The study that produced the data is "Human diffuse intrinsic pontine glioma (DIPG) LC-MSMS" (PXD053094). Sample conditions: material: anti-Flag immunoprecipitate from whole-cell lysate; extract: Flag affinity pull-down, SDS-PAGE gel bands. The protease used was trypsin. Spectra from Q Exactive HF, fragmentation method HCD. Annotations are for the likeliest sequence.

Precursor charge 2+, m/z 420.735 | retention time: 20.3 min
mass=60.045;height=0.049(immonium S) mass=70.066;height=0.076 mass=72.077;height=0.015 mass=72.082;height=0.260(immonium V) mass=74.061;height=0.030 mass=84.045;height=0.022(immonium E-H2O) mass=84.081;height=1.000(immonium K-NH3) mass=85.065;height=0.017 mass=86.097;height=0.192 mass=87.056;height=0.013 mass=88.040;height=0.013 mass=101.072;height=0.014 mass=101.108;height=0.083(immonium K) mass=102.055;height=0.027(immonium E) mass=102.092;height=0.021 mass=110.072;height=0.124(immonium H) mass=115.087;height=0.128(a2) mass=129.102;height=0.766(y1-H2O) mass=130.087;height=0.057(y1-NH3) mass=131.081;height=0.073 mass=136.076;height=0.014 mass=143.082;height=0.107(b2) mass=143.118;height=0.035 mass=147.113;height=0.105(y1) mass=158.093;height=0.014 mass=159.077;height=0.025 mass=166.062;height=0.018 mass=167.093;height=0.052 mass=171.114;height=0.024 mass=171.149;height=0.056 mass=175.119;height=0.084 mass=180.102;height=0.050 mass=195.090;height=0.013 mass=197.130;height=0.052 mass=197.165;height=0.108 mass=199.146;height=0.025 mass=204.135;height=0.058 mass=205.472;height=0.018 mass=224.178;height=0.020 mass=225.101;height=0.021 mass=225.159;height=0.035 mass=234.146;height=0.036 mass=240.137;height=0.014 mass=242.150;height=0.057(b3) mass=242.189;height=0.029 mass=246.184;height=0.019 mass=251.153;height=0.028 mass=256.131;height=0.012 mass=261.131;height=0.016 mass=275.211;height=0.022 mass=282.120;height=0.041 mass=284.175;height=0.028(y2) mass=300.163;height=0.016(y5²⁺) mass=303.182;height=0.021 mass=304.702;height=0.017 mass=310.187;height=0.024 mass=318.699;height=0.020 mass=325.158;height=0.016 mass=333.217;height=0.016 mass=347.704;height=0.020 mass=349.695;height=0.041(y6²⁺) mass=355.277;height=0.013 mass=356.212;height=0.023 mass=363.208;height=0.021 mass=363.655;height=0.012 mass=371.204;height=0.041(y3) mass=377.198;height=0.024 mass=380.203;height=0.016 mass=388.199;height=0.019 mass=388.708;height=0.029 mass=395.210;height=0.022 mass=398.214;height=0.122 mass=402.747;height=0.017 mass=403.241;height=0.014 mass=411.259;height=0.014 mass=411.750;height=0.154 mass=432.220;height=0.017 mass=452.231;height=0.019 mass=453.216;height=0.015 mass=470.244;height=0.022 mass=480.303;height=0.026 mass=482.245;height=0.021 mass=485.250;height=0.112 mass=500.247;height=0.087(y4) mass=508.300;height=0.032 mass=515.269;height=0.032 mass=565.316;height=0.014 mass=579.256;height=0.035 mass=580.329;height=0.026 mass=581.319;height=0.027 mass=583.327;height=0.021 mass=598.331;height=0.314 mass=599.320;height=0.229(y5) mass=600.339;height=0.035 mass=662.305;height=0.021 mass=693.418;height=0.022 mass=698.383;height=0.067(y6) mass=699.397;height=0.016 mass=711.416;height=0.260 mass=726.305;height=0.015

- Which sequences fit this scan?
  {"AAVVESHK": 0.99}

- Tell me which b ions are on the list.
  b2 and b3.